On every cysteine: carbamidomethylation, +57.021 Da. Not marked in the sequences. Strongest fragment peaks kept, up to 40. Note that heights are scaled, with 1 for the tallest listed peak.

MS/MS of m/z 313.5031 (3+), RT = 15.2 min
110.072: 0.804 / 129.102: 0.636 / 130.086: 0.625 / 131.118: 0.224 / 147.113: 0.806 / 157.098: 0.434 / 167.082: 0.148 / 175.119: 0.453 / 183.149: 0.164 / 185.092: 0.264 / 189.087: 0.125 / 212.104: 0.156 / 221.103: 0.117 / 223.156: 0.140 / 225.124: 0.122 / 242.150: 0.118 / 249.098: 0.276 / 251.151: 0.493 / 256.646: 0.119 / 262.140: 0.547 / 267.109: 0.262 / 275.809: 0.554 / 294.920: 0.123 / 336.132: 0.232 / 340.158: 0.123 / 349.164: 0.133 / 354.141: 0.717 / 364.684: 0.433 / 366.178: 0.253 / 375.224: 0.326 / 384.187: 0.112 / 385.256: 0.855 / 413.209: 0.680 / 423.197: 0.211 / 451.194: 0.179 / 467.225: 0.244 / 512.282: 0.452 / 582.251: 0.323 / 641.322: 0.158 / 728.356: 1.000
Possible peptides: {"LPSEHLDK": "99%"}
Chemical formula: C41H67N11O14
Monoisotopic mass: 937.4869 Da
Precursor mass error: +0.6 ppm
Intensity explained: 77%
Bonds covered: 7 of 7
Protein: Venom factor isoform X1 (LOC106592053, A0ABM3DZ83)
Neutral mass: 937.487 Da
Order not shown by the fragments: none
Labelled peaks:
* 110.072 = imm. H
* 129.102 = y1-18
* 130.086 = y1-17
* 147.113 = y1
* 157.098 = int(PS-28)
* 167.082 = int(PS-18)
* 183.149 = a2
* 185.092 = int(PS)
* 223.156 = int(HL-28)
* 249.098 = int(EH-18)
* 251.151 = int(HL)
* 256.646 = y4^2
* 262.140 = y2
* 267.109 = int(EH)
* 275.809 = y7^3
* 336.132 = int(SEH-18)
* 354.141 = int(SEH)
* 364.684 = y6^2
* 366.178 = int(HLD)
* 375.224 = y3
* 413.209 = y7^2
* 451.194 = int(PSEH)
* 467.225 = int(SEHL)
* 512.282 = y4
* 641.322 = y5
* 728.356 = y6

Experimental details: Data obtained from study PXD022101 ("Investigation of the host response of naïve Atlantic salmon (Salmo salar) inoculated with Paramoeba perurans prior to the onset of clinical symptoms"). The sample material stems from Salmo salar. Protease: trypsin. Data were collected with HCD fragmentation on Q Exactive.